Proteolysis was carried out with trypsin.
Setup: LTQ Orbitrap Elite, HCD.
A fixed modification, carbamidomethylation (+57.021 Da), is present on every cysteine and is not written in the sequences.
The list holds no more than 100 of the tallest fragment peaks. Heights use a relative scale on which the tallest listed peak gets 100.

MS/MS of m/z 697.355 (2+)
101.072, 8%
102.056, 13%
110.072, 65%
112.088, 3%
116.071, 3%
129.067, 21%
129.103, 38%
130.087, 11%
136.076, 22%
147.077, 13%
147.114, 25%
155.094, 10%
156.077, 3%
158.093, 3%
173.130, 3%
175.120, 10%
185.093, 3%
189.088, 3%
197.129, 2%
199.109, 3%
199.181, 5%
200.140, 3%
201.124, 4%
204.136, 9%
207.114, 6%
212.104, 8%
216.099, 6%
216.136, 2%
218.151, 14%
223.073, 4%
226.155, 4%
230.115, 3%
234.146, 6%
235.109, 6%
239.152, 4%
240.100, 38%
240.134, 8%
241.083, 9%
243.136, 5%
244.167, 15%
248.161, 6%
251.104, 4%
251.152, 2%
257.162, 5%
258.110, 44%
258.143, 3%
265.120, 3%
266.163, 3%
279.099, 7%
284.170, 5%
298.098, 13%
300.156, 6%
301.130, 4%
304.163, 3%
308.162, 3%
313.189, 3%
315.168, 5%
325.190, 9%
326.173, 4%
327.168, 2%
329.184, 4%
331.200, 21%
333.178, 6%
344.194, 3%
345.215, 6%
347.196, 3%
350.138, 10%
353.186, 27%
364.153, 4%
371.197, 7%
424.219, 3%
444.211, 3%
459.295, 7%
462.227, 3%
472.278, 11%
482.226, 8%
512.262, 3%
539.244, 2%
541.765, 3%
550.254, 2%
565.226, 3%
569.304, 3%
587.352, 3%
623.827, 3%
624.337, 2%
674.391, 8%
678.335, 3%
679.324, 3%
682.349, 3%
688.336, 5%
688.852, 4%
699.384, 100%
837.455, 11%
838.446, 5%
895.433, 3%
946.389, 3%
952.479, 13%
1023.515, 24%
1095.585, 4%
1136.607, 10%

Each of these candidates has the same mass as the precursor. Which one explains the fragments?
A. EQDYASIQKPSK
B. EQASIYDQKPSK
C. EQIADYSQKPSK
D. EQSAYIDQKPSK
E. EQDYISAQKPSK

C, namely EQIADYSQKPSK. Ion types: b and y; matched: 7 for A, 7 for B, 13 for C, 7 for D and 7 for E.

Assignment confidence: very strong, 99%
Peaks accounted for:
101.072	Imm-Q
102.056	a1
129.103	y1-H2O
130.087	y1-NH3
136.076	Imm-Y
147.114	y1
216.136	y2-H2O
230.115	a2
234.146	y2
240.100	b2-H2O
241.083	b2-NH3
258.110	b2
300.156	internal IAD
313.189	y3-H2O
329.184	y6-NH3++
331.200	y3
344.194	internal SQK
350.138	internal ADY
353.186	b3-H2O
371.197	b3
424.219	b4-H2O
459.295	y4
512.262	y9++
539.244	b5-H2O
587.352	y5
623.827	y11-H2O++
674.391	y6
837.455	y7
952.479	y8
1023.515	y9
1136.607	y10